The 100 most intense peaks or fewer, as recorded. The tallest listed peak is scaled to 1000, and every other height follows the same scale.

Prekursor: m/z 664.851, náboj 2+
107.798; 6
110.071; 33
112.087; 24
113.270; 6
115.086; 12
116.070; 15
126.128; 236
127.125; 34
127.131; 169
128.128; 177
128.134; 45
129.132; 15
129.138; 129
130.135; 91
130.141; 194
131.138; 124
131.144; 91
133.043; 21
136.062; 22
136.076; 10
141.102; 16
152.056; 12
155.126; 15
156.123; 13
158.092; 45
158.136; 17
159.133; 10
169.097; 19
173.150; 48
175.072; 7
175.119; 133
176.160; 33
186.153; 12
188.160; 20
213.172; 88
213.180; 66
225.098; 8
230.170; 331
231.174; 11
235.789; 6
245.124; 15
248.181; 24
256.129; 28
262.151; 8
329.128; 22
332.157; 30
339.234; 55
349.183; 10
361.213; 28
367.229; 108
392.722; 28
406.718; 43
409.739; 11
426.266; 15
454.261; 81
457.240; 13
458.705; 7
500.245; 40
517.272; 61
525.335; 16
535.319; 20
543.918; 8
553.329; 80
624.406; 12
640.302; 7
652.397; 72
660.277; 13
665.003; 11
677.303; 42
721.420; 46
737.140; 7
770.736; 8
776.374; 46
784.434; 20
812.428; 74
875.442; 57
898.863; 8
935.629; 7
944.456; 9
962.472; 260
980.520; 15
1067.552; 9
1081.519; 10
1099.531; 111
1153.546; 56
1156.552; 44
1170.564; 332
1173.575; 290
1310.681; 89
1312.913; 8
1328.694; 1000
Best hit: [TMT6plex]-HSVVC[Carbamidomethyl]PASSR (almost certain)
PTMs: a TMT 6/10/11-plex tag on the N-terminus and carbamidomethylation on C5
From protein: Lymphocyte antigen 6D (LY6D, Q14210)
Residues: 34-43
Species: Homo sapiens
Stretches of unproven order: P6-A7
Annotated peaks: {"110.071": "Imm-H", "112.087": "Imm-R-NH3", "126.128": "reporter", "127.125": "reporter", "127.131": "reporter", "128.128": "reporter", "128.134": "reporter", "129.132": "reporter", "129.138": "reporter", "130.135": "reporter", "130.141": "reporter", "131.138": "reporter", "131.144": "reporter", "133.043": "Imm-C(cam)", "158.092": "y1-NH3", "175.119": "y1", "230.170": "whole tag", "231.174": "whole tag 13C", "245.124": "y2-NH3", "256.129": "internal-PAS", "262.151": "y2", "329.128": "internal-C[Carbamidomethyl]PA", "332.157": "y3-NH3", "339.234": "a1", "349.183": "y3", "367.229": "b1", "406.718": "b5 2+", "426.266": "a2", "454.261": "b2", "500.245": "y5-NH3", "517.272": "y5", "525.335": "a3", "535.319": "b3-H2O", "553.329": "b3", "624.406": "a4", "652.397": "b4", "660.277": "y6-NH3", "677.303": "y6", "776.374": "y7", "784.434": "a5", "812.428": "b5", "875.442": "y8", "944.456": "y9-H2O", "962.472": "y9", "980.520": "b7", "1067.552": "b8", "1328.694": "prec"}

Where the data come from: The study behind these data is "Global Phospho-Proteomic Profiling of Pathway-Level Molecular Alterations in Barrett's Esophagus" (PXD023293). The analysed material came from Homo sapiens. The sample: material: esophageal biopsy; multiplexed: Barrett's esophagus, paired adjacent normal and non-Barrett's control biopsies. For digestion, trypsin was used. What were the spectra measured on? Q Exactive HF-X. Charge deconvolution was applied to those fragments whose charge was readable.